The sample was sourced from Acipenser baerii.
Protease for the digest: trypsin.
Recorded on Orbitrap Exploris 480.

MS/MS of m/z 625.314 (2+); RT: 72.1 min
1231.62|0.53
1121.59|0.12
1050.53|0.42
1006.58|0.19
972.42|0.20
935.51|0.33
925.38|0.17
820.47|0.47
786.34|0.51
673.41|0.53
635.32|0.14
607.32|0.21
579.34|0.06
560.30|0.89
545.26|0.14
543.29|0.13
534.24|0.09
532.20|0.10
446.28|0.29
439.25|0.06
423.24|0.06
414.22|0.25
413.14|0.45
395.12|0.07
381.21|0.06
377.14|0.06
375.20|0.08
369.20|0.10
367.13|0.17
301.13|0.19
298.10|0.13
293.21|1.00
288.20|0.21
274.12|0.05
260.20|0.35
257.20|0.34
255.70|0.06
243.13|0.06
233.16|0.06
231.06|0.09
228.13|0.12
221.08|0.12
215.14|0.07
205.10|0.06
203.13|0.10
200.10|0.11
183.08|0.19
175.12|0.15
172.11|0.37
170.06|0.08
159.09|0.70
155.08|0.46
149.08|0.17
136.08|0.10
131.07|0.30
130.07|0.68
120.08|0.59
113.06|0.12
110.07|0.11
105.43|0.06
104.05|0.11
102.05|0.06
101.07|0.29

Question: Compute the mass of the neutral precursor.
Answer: With 1.00728 as the proton mass, (m/z − 1.00728) × 2 = 1248.613 Da.

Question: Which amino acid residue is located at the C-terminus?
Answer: It is lysine (K).

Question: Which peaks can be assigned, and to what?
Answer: a(1) 101.07, imm F 120.08, imm W 159.09, a(2) 172.11, b(2)-17 183.08, b(2) 200.10, y(2) 260.20, b(3)-17 298.10, int FIN 375.20, int INW 414.22, y(3) 446.28, y(4)-17 543.29, y(5) 673.41, b(7)-18 786.34, y(6) 820.47, y(7) 935.51, b(8)-18 972.42, y(8) 1050.53

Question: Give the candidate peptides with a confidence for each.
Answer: QADDFINWLK
Probability correct: 0.99

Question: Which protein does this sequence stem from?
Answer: Protein disulfide-isomerase (EOD39_0113, A0A444UQJ4, Acipenser ruthenus), residues 120 to 129 (shared; other genes: 1).

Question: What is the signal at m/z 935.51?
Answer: Assignment for m/z 935.51: y(7), i.e. the last 7 residues (DFINWLK), charge 1+.

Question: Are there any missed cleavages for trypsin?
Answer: None were missed.

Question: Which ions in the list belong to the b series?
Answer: b2.